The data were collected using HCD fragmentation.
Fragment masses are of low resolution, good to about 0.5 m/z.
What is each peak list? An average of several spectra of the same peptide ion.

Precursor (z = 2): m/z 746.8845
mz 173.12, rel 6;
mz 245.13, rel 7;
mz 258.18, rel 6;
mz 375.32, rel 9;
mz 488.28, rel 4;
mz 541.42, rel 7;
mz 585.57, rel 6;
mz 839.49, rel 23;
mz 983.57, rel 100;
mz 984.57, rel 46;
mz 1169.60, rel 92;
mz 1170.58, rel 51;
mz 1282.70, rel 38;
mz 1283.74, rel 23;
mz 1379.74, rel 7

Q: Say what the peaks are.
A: {"375.32": "y_3 +ISR", "839.49": "y_7", "983.57": "y_9 +GS", "1169.60": "y_10 +W", "585.57": "y_10(2+)", "1282.70": "y_11 +L", "1379.74": "y_12 +P", "245.13": "y_2-NH3", "984.57": "y_9 M+1", "1170.58": "y_10 M+1", "1283.74": "y_11 M+1"}

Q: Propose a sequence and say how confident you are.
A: IPLWGSFGMEISR
Posterior probability: 99%